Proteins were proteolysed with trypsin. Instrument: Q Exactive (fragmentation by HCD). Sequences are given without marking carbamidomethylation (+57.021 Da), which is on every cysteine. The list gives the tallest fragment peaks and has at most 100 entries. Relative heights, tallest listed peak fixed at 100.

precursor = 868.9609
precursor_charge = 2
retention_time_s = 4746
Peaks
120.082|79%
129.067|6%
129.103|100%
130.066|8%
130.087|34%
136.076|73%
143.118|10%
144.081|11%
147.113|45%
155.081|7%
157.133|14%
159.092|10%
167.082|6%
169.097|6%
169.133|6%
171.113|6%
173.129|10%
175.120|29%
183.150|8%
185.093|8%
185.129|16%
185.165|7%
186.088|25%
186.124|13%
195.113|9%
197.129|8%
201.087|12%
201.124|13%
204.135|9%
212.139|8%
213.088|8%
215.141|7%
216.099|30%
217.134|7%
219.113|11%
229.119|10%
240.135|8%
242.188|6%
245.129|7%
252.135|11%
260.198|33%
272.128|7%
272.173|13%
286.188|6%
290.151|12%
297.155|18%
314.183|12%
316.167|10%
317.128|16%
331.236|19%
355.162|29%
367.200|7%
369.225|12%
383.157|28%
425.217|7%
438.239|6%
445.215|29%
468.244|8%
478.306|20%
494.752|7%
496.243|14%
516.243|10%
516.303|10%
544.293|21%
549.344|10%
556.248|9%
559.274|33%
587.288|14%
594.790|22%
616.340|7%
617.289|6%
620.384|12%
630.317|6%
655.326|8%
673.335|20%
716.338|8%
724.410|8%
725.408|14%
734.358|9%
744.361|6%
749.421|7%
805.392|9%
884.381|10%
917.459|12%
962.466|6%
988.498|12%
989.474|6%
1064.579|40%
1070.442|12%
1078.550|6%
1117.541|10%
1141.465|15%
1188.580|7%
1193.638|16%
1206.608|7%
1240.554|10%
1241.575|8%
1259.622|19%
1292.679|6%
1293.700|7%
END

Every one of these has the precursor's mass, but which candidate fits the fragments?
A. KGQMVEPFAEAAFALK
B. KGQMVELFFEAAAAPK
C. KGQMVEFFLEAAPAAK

Answer: A
Ion types: b and y; matched: 23 for A, 9 for B and 9 for C.

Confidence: 99%
Peak assignments: 129.103 is y1-H2O, 120.082 is imm(F), 147.113 is y1, 1064.579 is y10, 130.087 is y1-NH3, 559.274 is b10++, 260.198 is y2, 186.088 is internal GQ, 594.790 is b11++, 544.293 is b5, 673.335 is b6, 478.306 is y4, 331.236 is y3, 1259.622 is b12, 297.155 is b3-NH3, 317.128 is internal GQM, 1193.638 is y11, 185.129 is internal AL, 587.288 is internal PFAEAA, 157.133 is internal AL-CO, 186.124 is b2, 201.124 is internal VE-CO, 314.183 is b3, 988.498 is b9, 917.459 is b8, 201.087 is internal AE, 290.151 is internal AAF, 620.384 is y6, 219.113 is internal FA, 1117.541 is b10, 229.119 is internal VE, 316.167 is internal PFA, 549.344 is y5, 655.326 is b6-H2O, 217.134 is internal PF-CO, 245.129 is internal PF, 494.752 is b9++, 1188.580 is b11, 272.128 is internal AEA, 749.421 is y7, 630.317 is b12++, 242.188 is y2-H2O, 169.097 is b2-NH3, 286.188 is a3, 1292.679 is y12